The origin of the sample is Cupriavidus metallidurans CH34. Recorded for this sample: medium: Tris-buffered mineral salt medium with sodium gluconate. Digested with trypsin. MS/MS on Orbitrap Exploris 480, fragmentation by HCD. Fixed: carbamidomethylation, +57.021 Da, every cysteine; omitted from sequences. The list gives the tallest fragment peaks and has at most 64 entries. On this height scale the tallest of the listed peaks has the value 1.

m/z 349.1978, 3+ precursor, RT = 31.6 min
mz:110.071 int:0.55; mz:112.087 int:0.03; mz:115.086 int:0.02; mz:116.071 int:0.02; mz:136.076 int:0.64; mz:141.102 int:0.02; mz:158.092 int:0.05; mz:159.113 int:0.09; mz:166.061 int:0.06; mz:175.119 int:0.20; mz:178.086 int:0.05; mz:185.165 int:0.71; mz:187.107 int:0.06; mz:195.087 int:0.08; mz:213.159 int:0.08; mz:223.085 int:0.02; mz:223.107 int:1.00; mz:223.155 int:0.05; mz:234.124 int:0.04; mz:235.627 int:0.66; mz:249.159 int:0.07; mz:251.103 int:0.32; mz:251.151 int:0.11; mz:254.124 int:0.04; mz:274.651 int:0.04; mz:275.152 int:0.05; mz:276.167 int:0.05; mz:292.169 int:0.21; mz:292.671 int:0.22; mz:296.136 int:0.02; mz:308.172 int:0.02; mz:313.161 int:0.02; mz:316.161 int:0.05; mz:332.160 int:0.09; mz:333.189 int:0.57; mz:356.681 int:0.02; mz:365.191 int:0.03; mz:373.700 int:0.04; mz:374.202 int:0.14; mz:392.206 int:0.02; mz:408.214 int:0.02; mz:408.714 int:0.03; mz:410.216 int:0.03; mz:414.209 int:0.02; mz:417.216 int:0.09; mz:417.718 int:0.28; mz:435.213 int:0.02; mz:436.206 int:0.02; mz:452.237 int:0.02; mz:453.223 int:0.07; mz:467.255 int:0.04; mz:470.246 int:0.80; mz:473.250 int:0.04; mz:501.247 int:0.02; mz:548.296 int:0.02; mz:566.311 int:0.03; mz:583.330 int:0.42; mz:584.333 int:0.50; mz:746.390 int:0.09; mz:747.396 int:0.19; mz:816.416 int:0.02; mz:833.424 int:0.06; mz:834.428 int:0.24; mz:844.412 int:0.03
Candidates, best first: {"LVSYLHGTR": "99%"}
Chemical formula: C47H76N14O13
Precursor mass error: -0.1 ppm
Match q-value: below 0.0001
Precursor neutral mass: 1044.572 Da
Labelled peaks:
* 175.12 = y1
* 276.17 = y2
* 333.19 = y3
* 470.25 = y4
* 235.63 = y4 2+
* 583.33 = y5
* 292.17 = y5 2+
* 746.39 = y6
* 373.70 = y6 2+
* 833.42 = y7
* 417.22 = y7 2+
* 213.16 = b2
* 158.09 = y1-NH3
* 316.16 = y3-NH3
* 452.24 = y4-H2O
* 453.22 = y4-NH3
* 365.19 = y6-NH3 2+
* 408.21 = y7-H2O 2+
* 185.17 = a2
* 159.11 = VS-CO internal
* 187.11 = VS internal
* 195.09 = HG internal
* 223.11 = SY-CO internal
* 223.16 = LH-CO internal
* 251.10 = SY internal
* 251.15 = LH internal
* 296.14 = HGT internal
* 308.17 = LHG internal
* 501.25 = SYLH internal
* 110.07 = Imm-H
* 112.09 = Imm-R-NH3
* 136.08 = Imm-Y